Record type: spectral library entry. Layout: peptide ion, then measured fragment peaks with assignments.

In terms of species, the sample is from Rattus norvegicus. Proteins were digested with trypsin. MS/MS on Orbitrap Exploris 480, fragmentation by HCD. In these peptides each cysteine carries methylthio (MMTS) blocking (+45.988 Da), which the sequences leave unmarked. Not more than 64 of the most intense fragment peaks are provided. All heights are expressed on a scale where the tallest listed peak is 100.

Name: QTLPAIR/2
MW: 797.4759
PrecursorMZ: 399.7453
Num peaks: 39
120.081 1
140.071 4
141.102 1 PA-CO internal
157.096 1
158.092 1 y1-NH3
168.077 1
169.096 3 PA internal
175.119 11 y1
184.108 10
185.092 6
194.092 7
195.077 2
202.118 5 a2
212.103 19 b2-H2O
213.085 3 b2-NH3
228.650 52 y4++
230.114 7 b2
271.177 2 y2-NH3
280.165 4
282.181 2 LPA internal
285.192 2 y5++
288.204 5 y2
307.176 6
308.162 2
325.187 7 b3-H2O
343.195 2 b3
359.188 1
359.240 15 y3
368.724 1
381.735 9
390.740 57 parent-H2O++
439.266 5 y4-NH3
456.293 100 y4
457.378 1
493.276 2 b5-H2O
569.377 30 y5
670.424 9 y6
680.413 2
685.361 1
Confidence: 0.99

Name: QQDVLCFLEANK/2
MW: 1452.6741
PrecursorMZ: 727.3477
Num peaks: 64
110.071 10
120.081 29 imm F
128.082 8
129.066 16
129.102 44 y1-H2O
130.087 10 y1-NH3
136.076 33
146.093 20
147.113 25 y1
175.119 7
187.108 27
201.123 9
212.103 8
226.119 9
228.134 7
229.116 7
239.114 14 b2-H2O
240.098 39 b2-NH3
243.133 7 LE internal
244.094 7 QD internal
244.130 11 y2-NH3
257.124 14 b2
261.156 33 y2
262.151 9
283.142 10
286.141 7
332.193 36 y3
338.098 8
341.217 7
354.140 17 b3-H2O
355.124 90 b3-NH3
401.165 15
409.173 10
410.156 10 LCF internal
426.199 58
443.224 8 y4-H2O
453.209 14 b4-H2O
454.193 46 b4-NH3
461.236 31 y4
539.198 7 CFLE internal
566.297 8 b5-H2O
567.280 17 b5-NH3
574.321 22 y5
577.296 8
590.828 24
709.828 11
715.289 9 b6-H2O
716.268 8 b6-NH3
718.338 100 parent-H2O++
721.389 32 y6
777.410 17
862.354 17 b7-H2O
870.385 92 y7
940.474 32
970.514 9
975.443 12 b8-H2O
983.469 95 y8
1014.434 8
1082.542 18 y9
1104.487 18 b9-H2O
1168.586 17
1175.529 11 b10-H2O
1180.640 10
1197.567 41 y10
Confidence: 0.99

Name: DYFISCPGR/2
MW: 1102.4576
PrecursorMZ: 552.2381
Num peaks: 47
110.071 2
112.088 1 imm R-NH3
120.081 56 imm F
136.076 8 imm Y
147.113 1
175.119 5 y1
187.107 3
199.180 7
201.123 2 IS internal
206.081 1
215.139 2
227.175 4
233.092 2
233.165 20 FI-CO internal
242.150 1
251.102 85 a2
261.085 1 b2-H2O
261.160 6 FI internal
269.160 1
279.097 53 b2
283.144 3 YF-CO internal
311.139 1 YF internal
312.166 10 y3-NH3
329.193 9 y3
330.192 1
348.191 1 FIS internal
381.146 4
426.166 17 b3
461.162 2 y4-NH3
478.190 15 y4
506.262 2
520.316 2
531.290 1
539.249 1 b4
565.221 100 y5
644.384 1
645.377 1
660.287 1
678.305 62 y6
748.414 2
772.431 2
774.468 2
778.418 1
825.373 49 y7
861.487 1
877.468 6
990.563 2
Confidence: 0.99